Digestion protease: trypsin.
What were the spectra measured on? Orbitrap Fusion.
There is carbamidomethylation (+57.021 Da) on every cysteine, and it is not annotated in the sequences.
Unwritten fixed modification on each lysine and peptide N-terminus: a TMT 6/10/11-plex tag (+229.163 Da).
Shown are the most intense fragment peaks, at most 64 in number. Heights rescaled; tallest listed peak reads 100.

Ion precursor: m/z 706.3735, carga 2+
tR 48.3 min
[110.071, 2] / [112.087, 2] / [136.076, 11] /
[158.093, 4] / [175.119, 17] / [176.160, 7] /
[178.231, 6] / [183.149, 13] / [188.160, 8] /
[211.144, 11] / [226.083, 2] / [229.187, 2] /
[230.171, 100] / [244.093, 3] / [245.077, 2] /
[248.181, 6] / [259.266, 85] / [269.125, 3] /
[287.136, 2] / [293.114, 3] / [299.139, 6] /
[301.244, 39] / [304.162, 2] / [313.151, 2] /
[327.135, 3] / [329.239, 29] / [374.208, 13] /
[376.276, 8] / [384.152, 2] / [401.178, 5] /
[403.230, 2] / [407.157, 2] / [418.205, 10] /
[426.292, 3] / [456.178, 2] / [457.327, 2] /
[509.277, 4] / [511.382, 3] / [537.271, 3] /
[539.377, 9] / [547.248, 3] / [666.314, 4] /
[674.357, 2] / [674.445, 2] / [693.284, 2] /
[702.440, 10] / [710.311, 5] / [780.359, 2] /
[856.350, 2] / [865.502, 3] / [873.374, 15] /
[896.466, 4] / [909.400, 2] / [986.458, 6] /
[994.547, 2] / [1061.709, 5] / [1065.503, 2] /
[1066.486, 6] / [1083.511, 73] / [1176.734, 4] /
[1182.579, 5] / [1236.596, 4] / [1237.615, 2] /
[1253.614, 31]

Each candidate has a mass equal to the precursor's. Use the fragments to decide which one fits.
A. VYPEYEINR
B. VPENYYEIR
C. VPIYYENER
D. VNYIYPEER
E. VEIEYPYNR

It is C, VPIYYENER. b and y ions matched to peaks: 4 for A, 6 for B, 14 for C, 5 for D and 4 for E.

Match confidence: confident
What each peak is: y(1) (175.119), y(2) (304.162), y(3) (418.205), y(4) (547.248), y(5) (710.311), y(6) (873.374), y(7) (986.458), y(8) (1083.511), b(1) (329.239), b(2) (426.292), b(3) (539.377), b(4) (702.440), b(5) (865.502), b(6) (994.547), y(1)-NH3 (158.093), y(2)-NH3 (287.136), y(3)-NH3 (401.178), y(5)-NH3 (693.284), y(6)-NH3 (856.350), y(8)-H2O (1065.503), y(8)-NH3 (1066.486), a(1) (301.244), a(3) (511.382), a(4) (674.445), PI-CO internal (183.149), PI internal (211.144), EN-H2O internal (226.083), EN internal (244.093), YE internal (293.114), YY-CO internal (299.139), YY internal (327.135), PIY internal (374.208), YEN internal (407.157), YYE internal (456.178), PIYY internal (537.271), PIYYE internal (666.314), PIYYEN internal (780.359), immonium R-NH3 (112.087), immonium Y (136.076), whole tag (230.171)